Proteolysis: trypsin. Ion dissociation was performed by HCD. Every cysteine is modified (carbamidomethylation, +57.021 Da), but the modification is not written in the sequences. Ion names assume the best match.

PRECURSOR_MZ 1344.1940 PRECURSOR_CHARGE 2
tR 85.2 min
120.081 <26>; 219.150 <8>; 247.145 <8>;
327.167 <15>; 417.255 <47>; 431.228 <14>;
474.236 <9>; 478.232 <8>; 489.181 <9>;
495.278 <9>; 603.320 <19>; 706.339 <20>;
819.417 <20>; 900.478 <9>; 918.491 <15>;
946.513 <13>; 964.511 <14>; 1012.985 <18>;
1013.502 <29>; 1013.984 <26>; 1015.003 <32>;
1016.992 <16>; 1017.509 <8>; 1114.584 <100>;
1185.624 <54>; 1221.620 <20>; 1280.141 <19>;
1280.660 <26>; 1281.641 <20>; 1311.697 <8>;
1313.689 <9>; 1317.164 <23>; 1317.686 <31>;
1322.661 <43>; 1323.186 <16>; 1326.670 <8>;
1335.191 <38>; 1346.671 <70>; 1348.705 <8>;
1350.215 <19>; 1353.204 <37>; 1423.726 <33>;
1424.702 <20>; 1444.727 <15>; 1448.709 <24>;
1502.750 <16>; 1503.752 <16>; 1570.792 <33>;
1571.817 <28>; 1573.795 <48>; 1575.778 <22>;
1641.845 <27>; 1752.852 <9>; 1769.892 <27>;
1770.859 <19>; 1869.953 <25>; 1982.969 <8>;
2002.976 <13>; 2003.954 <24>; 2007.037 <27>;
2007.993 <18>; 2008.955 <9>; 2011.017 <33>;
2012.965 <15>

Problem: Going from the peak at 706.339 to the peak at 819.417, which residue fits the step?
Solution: Spacing 113.078 -> leucine or isoleucine (L/I), residue mass 113.084.

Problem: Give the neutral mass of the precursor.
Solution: 2686.373 Da. Working: subtract the proton mass 1.00728 from the m/z, then multiply by 2.

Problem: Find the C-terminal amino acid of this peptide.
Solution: It is lysine (K).

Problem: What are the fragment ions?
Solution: 120.081 [imm. F] | 219.150 [a2] | 247.145 [b2] | 417.255 [y4] | 431.228 [b4-H2O] | 478.232 [int FTTQ] | 603.320 [y6] | 706.339 [b6] | 819.417 [b7] | 900.478 [b8-H2O] | 918.491 [b8] | 1114.584 [y11] | 1185.624 [y12] | 1335.191 [precursor-H2O++] | 1423.726 [y14] | 1502.750 [b13] | 1503.752 [b13 13C] | 1570.792 [y15] | 1573.795 [b14] | 1641.845 [y16] | 1752.852 [y17-NH3] | 1769.892 [y17]

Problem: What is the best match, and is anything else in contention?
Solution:
1. VFTTQELVQAFTHAPATLEADRGGK - 99%

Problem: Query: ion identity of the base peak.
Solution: The peak at m/z 1114.584 is assigned to y11, which represents the last 11 residues (PATLEADRGGK), charge 1+.

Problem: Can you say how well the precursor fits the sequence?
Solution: Theory gives m/z 1344.1930; the error is then +0.7 ppm.